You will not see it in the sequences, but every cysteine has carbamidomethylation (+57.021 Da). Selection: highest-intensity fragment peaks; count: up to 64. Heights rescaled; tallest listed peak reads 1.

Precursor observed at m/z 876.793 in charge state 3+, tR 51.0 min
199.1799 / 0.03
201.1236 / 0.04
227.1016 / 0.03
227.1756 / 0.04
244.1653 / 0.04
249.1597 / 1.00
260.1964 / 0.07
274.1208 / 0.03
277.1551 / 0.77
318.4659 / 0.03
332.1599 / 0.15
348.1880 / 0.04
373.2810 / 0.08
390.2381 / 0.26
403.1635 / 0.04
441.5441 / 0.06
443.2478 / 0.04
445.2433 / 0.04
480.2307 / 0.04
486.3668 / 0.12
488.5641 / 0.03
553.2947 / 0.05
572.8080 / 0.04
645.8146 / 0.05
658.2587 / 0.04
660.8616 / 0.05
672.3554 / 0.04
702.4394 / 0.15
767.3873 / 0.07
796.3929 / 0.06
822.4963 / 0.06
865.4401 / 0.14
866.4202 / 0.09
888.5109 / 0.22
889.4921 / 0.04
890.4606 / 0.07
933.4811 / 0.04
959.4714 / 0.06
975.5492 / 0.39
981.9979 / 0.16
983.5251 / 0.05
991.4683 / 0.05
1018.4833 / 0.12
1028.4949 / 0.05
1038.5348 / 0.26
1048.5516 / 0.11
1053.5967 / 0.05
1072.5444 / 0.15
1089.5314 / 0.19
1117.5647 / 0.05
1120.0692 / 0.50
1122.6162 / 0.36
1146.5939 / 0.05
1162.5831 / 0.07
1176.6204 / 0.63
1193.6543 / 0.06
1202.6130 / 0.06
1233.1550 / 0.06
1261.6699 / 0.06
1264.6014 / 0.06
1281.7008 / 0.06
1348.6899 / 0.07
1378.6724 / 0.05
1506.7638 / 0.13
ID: YLLYIRPEGQDSAFSWTDLLLK
Match confidence: almost certain
Close rivals: none found
Modified residues: none
Chemical formula: C124H186N28O35
Monoisotopic mass: 2627.3635 Da
Explained intensity: 69%
Bond coverage: 15 of 21
Observed mass: 2627.357 Da
Annotation: internal LL-CO = 199.1799, internal PE = 227.1016, internal LL = 227.1756, a2 = 249.1597, y2 = 260.1964, b2 = 277.1551, y3 = 373.2810, b3 = 390.2381, internal WTD = 403.1635, internal TDLL = 443.2478, y4 = 486.3668, b4 = 553.2947, y6 = 702.4394, b6 = 822.4963, y7 = 888.5109, y8 = 975.5492, y17++ = 981.9979, y18++ = 1038.5348, y19++ = 1120.0692, y9 = 1122.6162, y20++ = 1176.6204, y10 = 1193.6543, y21++ = 1233.1550, b11 = 1348.6899, y12-NH3 = 1378.6724, b13 = 1506.7638

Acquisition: Biological source: Homo sapiens. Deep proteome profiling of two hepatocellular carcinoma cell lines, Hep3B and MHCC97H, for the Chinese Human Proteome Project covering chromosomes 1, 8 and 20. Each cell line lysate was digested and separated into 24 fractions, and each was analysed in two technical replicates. Experimental condition: run type: fraction series; strain: Hep3B; material: cells; health: hepatocellular carcinoma; method: Q Exactive, data-dependent LC-MS/MS; fraction: fraction 19. The fragmentation method was HCD.